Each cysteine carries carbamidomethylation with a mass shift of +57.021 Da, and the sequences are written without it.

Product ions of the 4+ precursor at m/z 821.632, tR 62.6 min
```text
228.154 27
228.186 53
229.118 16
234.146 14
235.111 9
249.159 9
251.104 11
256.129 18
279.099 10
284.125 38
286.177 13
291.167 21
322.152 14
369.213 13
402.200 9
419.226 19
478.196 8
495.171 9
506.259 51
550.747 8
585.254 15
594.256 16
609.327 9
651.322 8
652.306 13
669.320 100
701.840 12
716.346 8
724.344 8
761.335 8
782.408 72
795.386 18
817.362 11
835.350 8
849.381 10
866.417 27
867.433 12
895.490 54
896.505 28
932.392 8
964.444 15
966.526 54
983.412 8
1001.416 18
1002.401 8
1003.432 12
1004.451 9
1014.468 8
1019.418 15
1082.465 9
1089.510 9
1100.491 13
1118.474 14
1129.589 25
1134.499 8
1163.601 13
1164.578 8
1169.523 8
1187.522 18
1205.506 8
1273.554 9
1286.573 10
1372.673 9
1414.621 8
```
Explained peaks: y6 = 669.320; y7 = 782.408; y8 = 895.490; y9 = 966.526; y5 = 506.259; y10 = 1129.589; y3 = 291.167; y4 = 419.226; b9-H2O = 1001.416; b11-H2O = 1187.522; b11-H2O++ = 594.256; int VE = 229.118; b9 = 1019.418; y2 = 234.146; b3 = 322.152; int VSV = 286.177; b10-H2O = 1100.491; int YS = 251.104; int DY = 279.099; b12-H2O = 1286.573; y4-NH3 = 402.200; y12 = 1372.673; int TDYD = 495.171; b8 = 932.392; int DQYA = 478.196; b10-H2O++ = 550.747
Top candidate: SPHW(+15.99)GSTYSVSVVETDYDQYALLYSQGSK (medium)
Precursor neutral mass: 3282.499 Da

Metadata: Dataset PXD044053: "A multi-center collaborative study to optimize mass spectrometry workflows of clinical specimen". Taxonomy: Homo sapiens. The sample was digested using trypsin. Precursor fragmentation: HCD.